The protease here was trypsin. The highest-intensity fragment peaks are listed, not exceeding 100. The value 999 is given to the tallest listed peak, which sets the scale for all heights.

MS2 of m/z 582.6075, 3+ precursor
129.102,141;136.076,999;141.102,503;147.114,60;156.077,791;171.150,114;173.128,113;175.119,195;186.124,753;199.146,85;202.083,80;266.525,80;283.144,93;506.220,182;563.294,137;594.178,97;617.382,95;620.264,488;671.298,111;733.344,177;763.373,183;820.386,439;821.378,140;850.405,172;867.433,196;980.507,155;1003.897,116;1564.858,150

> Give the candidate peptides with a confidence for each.
1) RKYDEAYSLNSEDR - very high

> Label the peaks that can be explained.
mz,ion
136.076,imm Y
175.119,y1
202.083,int. NS
506.220,y4
563.294,b4
620.264,y5
733.344,y6
763.373,b6
820.386,y7

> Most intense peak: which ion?
Identity of m/z 136.076: imm Y - the immonium ion of tyrosine.

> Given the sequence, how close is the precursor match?
m/z calculated: 582.6078. Resulting error: -0.6 ppm.

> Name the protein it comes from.
Sodium:calcium antiporter (AM496_07230, A0ABD4B457, Helicobacter pylori), residues 140 to 153 (other genes whose proteins hold it: 30).

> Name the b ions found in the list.
b4 and b6.